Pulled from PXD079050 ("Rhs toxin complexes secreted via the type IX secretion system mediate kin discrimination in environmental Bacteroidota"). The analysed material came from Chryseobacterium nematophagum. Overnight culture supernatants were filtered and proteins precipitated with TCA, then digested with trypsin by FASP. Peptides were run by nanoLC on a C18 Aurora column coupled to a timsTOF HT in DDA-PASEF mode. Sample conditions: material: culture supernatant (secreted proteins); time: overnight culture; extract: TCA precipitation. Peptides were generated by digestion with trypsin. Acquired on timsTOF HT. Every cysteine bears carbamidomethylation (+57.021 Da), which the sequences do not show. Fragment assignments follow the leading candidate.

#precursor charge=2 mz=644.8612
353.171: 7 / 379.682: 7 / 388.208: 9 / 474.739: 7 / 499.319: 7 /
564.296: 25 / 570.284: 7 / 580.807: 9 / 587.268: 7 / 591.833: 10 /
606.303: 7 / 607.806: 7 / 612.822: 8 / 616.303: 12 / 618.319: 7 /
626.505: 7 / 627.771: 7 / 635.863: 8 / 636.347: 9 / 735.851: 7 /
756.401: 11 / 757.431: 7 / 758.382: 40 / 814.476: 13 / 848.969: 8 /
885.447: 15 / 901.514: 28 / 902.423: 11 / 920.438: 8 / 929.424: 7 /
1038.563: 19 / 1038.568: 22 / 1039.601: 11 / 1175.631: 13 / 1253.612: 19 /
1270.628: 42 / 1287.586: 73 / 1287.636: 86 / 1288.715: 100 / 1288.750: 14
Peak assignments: 814.48 [y8], 901.51 [y9], 1038.57 [y10], 1175.63 [y11], 388.21 [b3], 636.35 [precursor-NH3^2], 1288.72 [precursor]
Call: IHHSAVIGNNVK
How sure: high, 90%
Precursor mass error: +2.4 ppm | Matched intensity: 27% | Observed mass: 1287.708 Da | Residues whose order the peaks leave open: A5-K12